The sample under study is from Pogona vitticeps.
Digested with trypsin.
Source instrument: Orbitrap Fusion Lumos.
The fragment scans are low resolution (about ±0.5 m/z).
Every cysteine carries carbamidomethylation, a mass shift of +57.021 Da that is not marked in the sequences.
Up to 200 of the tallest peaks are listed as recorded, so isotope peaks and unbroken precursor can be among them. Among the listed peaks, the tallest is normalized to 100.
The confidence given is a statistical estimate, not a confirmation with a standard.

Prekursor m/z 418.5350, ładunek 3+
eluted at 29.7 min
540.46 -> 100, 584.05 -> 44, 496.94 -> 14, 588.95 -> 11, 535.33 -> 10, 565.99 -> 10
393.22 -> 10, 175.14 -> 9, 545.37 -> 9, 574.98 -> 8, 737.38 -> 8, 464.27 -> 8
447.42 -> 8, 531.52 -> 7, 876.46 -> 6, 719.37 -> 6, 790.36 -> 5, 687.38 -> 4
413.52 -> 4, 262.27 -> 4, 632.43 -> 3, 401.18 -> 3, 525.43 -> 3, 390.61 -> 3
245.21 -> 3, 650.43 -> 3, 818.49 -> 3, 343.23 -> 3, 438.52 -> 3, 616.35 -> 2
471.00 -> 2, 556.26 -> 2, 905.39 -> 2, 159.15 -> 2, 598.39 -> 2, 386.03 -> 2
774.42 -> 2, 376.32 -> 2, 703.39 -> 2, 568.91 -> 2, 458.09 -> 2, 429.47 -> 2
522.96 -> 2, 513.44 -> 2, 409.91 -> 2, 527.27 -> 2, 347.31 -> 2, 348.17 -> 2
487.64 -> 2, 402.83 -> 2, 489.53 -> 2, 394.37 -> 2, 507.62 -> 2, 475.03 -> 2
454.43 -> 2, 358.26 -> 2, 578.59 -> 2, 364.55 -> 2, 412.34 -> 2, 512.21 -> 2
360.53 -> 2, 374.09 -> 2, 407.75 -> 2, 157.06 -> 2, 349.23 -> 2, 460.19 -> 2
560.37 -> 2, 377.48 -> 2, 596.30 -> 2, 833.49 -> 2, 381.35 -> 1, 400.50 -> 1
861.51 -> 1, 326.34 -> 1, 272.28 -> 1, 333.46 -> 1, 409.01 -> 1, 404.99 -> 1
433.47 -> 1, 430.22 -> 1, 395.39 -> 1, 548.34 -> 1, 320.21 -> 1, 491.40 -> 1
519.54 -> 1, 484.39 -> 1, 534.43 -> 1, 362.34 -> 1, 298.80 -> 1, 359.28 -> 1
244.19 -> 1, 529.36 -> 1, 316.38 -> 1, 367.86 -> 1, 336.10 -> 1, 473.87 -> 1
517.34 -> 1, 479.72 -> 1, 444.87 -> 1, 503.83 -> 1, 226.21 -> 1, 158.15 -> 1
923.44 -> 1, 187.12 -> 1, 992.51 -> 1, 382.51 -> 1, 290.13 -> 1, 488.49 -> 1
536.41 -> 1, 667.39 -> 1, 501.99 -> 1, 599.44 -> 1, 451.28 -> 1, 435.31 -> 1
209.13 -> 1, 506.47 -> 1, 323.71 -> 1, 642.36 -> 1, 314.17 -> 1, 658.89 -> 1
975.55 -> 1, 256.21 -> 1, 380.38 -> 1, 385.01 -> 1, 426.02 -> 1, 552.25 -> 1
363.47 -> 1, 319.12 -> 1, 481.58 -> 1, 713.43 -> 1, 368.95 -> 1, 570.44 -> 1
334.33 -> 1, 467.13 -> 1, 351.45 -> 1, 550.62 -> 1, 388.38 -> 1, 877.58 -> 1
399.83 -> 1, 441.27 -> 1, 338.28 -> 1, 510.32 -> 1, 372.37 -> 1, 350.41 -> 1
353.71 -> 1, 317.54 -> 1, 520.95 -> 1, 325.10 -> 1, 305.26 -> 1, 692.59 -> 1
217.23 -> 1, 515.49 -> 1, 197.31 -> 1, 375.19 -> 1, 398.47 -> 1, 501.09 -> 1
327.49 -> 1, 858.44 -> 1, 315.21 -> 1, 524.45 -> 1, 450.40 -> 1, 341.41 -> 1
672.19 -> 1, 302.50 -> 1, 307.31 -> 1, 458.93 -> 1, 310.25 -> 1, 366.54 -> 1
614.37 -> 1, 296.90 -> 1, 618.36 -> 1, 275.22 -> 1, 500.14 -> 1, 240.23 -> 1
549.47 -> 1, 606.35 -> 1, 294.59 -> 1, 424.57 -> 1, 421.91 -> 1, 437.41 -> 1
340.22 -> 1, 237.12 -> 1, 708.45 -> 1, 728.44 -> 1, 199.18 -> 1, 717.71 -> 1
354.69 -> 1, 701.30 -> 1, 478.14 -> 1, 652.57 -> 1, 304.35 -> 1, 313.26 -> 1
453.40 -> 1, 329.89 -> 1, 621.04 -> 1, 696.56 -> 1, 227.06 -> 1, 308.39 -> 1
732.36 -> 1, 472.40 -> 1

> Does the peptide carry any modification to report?
Nope.

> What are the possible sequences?
SSSVRSDAAMSR
Est. probability: 99%

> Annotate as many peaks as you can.
540.46 -> y10²⁺ or b11²⁺, 584.05 -> y11²⁺, 496.94 -> y9²⁺ or b10²⁺, 535.33 -> y5, 393.22 -> y3, 175.14 -> y1 or b2, 574.98 -> y11-H2O²⁺, 737.38 -> y7, 464.27 -> y4, 447.42 -> y8²⁺, 876.46 -> y8-NH3, 719.37 -> b7, 790.36 -> b8, 245.21 -> y2-NH3, 650.43 -> y6, 343.23 -> b4-H2O, 394.37 -> y3 M+1, 536.41 -> y5 M+1, 877.58 -> y8-NH3 M+1